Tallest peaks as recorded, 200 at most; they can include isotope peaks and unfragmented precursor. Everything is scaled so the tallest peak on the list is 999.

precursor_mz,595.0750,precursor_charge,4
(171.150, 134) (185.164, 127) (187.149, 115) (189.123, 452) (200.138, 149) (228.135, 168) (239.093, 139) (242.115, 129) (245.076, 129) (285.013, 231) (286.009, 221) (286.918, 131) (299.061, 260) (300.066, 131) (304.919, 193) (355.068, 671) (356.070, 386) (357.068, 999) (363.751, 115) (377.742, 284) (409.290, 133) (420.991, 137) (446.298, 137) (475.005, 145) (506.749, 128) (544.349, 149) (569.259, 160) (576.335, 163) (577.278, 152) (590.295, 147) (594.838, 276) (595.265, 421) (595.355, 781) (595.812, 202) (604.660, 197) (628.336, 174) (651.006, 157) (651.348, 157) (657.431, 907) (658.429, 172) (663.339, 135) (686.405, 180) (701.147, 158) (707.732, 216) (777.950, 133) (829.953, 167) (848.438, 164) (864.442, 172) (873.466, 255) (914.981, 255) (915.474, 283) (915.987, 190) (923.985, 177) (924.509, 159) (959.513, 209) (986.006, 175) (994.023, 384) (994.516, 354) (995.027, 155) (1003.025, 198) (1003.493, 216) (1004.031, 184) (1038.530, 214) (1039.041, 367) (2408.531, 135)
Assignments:
- y2, 189.123
- b5, 544.349
- b6, 657.431
- b7++, 377.742
- b10++, 576.335
- b14++, 829.953
- b15++, 873.466
- b16++, 923.985
- b17++, 959.513
- b18++, 1003.025
- b19++, 1038.530
- b16-H2O++, 914.981
- b18-H2O++, 994.023
- b6 13C, 658.429
- b18-H2O++ 13C, 994.516
- b18-H2O++ 13C2, 995.027
- b19++ 13C, 1039.041
Rank 1: KTKSVLPPNWKYESSTASALVA
Confidence: 99%
Next best: none found
Modified residues: none
Formula: C108H173N27O33
Theoretical neutral mass: 2376.2689 Da
Cleavages seen: 11 of 21
From protein: Small ribosomal subunit protein uS15 (HERILL_LOCUS16036, A0A7R8V7W8)
Protein positions: 130-151
Species: Hermetia illucens
Neutral mass: 2376.271 Da
Order taken from the database: K1-V5, P8-W10, K11-S14, V21-A22

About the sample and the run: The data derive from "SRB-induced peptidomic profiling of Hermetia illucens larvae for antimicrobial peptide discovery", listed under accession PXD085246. Sample from Hermetia illucens. Recorded for this sample: material: whole larvae; time: fifth-instar larvae, 24 h after challenge; treatment: untreated control; extract: 8 M urea lysate, ultrafiltration filtrate (peptides). The spectra come from peptides that were not subjected to protease digestion. Measured on Q Exactive HF-X (HCD).